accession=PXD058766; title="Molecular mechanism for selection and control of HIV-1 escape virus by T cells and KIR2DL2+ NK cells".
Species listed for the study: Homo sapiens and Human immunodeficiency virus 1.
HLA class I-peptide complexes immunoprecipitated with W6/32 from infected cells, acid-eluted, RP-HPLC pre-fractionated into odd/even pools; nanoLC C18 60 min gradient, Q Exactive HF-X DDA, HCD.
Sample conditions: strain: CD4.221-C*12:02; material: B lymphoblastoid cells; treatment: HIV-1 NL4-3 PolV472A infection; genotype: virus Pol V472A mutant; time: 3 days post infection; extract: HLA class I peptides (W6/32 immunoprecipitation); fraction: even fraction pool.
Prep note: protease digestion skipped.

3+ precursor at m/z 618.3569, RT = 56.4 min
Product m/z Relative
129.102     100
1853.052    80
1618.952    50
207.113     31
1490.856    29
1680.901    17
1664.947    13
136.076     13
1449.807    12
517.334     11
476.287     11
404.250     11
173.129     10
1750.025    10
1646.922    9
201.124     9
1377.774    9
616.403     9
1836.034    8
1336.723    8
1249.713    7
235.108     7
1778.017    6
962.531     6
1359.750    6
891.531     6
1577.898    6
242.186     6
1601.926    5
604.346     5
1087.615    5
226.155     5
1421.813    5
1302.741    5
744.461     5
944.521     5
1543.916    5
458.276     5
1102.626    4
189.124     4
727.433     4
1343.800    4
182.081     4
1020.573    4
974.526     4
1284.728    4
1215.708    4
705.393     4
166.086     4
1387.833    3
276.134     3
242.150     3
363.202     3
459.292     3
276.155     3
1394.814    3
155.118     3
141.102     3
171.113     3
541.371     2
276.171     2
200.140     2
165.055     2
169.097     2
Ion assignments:
m/z 171.113: y2-H2O
m/z 173.129: internal SL-CO
m/z 189.124: y2
m/z 201.124: internal SL
m/z 207.113: a2
m/z 235.108: b2
m/z 242.150: internal LQ
m/z 242.186: internal KL
m/z 276.134: internal FQ
m/z 276.155: y3
m/z 276.171: internal FK
m/z 363.202: b3
m/z 404.250: y4
m/z 458.276: b4-H2O
m/z 476.287: b4
m/z 517.334: y5
m/z 604.346: b5
m/z 616.403: y6
m/z 705.393: b6
m/z 727.433: y7-NH3
m/z 744.461: y7
m/z 891.531: y8
m/z 944.521: b8-H2O
m/z 962.531: b8
m/z 1020.573: y9
m/z 1249.713: y11
m/z 1336.723: b11
m/z 1377.774: y12
m/z 1421.813: a12
m/z 1449.807: b12
m/z 1490.856: y13
m/z 1577.898: b13
m/z 1601.926: y14-NH3
m/z 1618.952: y14
m/z 1646.922: b14-H2O
m/z 1664.947: b14
m/z 1750.025: a15
m/z 1778.017: b15
m/z 1853.052: precursor
Best candidate: SFKLQTKEFQVLKSLG
Match confidence: near certain
Other possibilities: none
PTMs: none
Molecular formula: C86H141N21O24
Monoisotopic mass: 1852.0458 Da
Backbone bonds with an ion: 14 of 15
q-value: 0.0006
Organism: Homo sapiens